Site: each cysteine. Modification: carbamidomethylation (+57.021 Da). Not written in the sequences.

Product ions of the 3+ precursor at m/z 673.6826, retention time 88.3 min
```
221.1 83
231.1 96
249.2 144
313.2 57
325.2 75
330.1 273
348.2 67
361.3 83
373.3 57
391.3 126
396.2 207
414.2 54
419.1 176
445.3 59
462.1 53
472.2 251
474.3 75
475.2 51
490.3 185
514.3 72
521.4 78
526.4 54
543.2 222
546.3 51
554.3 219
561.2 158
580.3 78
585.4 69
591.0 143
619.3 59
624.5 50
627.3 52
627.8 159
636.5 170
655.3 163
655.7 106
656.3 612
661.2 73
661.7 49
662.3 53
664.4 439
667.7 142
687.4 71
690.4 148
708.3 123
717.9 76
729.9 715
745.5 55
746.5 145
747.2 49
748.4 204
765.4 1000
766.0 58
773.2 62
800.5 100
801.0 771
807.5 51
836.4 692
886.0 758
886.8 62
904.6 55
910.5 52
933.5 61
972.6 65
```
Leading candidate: FTVAAAFGNVHGVYAPGNVK (prob. 99%)
Chemical formula: C94H139N25O25 | Calculated monoisotopic mass: 2018.0374 Da | Mass error: -5.7 ppm | Intensity explained: 70% | Backbone bonds with an ion: 11 of 19 | Protein: fructose-bisphosphate aldolase (AB1Y20_009884, A0AB34K6M5) | Location: 272-291 | Organism: Prymnesium parvum
Explained peaks: a2 (221.1); b2-H2O (231.1); b2 (249.2); b3-H2O (330.1); b3 (348.2); a4 (391.3); b4 or y12+++ (419.1); b5-H2O (472.2); b5 (490.3); y5 (514.3); y10++ (521.4); b6-H2O (543.2); b6 (561.2); y6 (585.4); y18+++ (591.0); b13++ (636.5); y13++ (656.3); parent-H2O+++ (667.7); b7-H2O (690.4); b7 (708.3); b14++ (717.9); y14++ (729.9); y7 (748.4); b8 or y15++ (765.4); y16++ (801.0); y17++ (836.4); y18++ (886.0); y9 (904.6)

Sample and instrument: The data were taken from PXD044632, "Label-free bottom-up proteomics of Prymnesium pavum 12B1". The biological material was derived from Prymnesium parvum. The sample was digested using trypsin. The measurements used Orbitrap Fusion as the mass spectrometer and CID for fragmentation. Fragments were measured at unit resolution, so match them within 0.5 m/z.